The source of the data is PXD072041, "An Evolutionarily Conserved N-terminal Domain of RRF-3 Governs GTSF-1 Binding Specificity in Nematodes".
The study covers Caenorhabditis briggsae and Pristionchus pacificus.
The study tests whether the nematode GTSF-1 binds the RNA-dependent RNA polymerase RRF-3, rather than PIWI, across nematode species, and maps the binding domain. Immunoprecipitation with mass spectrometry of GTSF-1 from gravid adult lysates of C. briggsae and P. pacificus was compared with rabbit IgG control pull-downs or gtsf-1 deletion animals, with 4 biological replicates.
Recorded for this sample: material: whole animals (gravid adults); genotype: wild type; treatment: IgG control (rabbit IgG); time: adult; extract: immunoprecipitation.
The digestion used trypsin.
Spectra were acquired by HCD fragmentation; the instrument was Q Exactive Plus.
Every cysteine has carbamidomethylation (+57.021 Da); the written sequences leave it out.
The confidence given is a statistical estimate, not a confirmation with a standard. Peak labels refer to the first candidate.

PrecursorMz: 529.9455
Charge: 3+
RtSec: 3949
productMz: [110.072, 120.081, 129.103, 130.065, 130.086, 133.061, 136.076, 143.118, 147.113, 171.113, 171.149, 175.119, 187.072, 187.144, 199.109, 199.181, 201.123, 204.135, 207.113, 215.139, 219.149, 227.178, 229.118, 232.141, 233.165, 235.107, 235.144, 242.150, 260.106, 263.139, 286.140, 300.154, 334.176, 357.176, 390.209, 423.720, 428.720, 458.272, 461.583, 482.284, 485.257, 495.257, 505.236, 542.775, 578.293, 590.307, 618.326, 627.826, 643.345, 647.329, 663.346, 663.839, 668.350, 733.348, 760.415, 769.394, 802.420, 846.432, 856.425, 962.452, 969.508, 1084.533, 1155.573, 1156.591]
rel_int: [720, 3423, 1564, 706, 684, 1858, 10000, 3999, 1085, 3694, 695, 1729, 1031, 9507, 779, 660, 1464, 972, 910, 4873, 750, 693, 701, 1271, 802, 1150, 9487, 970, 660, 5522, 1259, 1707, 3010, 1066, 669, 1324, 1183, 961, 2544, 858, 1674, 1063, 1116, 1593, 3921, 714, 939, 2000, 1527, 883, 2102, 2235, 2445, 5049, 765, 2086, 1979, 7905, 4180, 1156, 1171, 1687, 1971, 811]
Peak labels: 110.072 (H immonium) | 136.076 (Y immonium) | 143.118 (internal AV-CO) | 171.113 (internal AV) | 175.119 (y1) | 187.072 (internal AD) | 201.123 (internal LS) | 207.113 (internal YA-CO) | 229.118 (internal DL) | 232.141 (y2) | 235.107 (internal YA) | 235.144 (a2) | 242.150 (internal AVA) | 263.139 (b2) | 286.140 (internal VAD) | 300.154 (internal ADL) | 334.176 (b3) | 357.176 (internal AVAD) | 428.720 (y8 2+) | 482.284 (y4) | 485.257 (y9 2+) | 542.775 (y10 2+) | 578.293 (y11 2+) | 627.826 (y12 2+) | 663.346 (y13 2+) | 668.350 (y6) | 769.394 (y7) | 856.425 (y8) | 969.508 (y9) | 1084.533 (y10) | 1155.573 (y11)
Sequence: VYAVADLSTGEHLGR (99%)
Modified residues: none
Formula: C69H110N20O23
Calculated monoisotopic mass: 1586.8053 Da
Precursor error: +5.9 ppm
Matched intensity: 56%
Cleavages seen: 11 of 14
Neutral mass: 1586.815 Da
Order taken from the database: V1-Y2, G10-E11, H12-L13
Likely interfering peptide: TLLDIDNTR, 2+, precursor 530.79. Ions: 215.139 (b2) | 390.209 (y3) | 505.236 (y4) | 733.348 (y6) | 846.432 (y7)